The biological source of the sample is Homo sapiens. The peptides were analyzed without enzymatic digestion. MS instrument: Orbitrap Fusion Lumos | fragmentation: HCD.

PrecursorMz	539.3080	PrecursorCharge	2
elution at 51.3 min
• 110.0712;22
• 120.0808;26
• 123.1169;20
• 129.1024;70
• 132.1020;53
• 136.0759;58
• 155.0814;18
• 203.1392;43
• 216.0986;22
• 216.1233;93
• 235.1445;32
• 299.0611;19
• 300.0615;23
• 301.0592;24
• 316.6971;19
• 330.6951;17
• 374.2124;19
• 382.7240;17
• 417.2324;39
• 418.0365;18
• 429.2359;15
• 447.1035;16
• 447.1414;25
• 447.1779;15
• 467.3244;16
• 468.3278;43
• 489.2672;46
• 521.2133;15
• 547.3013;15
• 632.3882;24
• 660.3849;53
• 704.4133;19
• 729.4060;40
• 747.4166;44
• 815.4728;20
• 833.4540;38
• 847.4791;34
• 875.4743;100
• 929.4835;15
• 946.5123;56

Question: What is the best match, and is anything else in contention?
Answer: YVRQLSQAL
Match probability: 0.99

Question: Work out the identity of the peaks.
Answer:
* 875.4743 = b7
* 136.0759 = Imm-Y
* 946.5123 = b8
* 660.3849 = b5
* 132.1020 = y1
* 747.4166 = b6
* 203.1392 = y2
* 729.4060 = b6-18
* 847.4791 = a7
* 235.1445 = a2
* 632.3882 = a5
* 216.0986 = int. SQ
* 815.4728 = y7
* 374.2124 = b6(2+)
* 330.6951 = b5(2+)
* 929.4835 = b8-17
* 547.3013 = b4
* 429.2359 = b7-18(2+)